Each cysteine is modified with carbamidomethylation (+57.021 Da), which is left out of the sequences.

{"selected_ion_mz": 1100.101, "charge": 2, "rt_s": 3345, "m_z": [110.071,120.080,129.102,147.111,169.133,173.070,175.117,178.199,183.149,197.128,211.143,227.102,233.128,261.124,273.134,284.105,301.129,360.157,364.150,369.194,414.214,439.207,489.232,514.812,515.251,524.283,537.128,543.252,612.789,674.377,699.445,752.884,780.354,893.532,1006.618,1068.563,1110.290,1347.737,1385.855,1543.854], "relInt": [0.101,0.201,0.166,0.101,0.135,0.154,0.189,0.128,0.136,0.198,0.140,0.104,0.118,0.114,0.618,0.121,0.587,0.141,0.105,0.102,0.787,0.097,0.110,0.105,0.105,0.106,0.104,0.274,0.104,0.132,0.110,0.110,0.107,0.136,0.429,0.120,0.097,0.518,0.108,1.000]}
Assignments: {"y1+": 175.117, "y6+": 699.445, "y8+": 893.532, "y9+": 1006.618, "y12+": 1347.737, "y12++": 674.377, "y14+": 1543.854, "b2+": 301.129, "b3+": 414.214, "b4+": 543.252, "b2-NH3+": 284.105, "a2+": 273.134, "int. PV-CO": 169.133, "int. IP-CO": 183.149, "int. PV": 197.128, "int. IP": 211.143, "int. PE": 227.102, "immonium H": 110.071}
Suggested sequence: NWIEIPVPEDIGHALVQIR
Est. probability: 99%
Mods: none
Theoretical neutral mass: 2198.1848 Da

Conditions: Recorded for this sample: run type: standard. Spectra were acquired by HCD fragmentation. Material: synthetic peptides.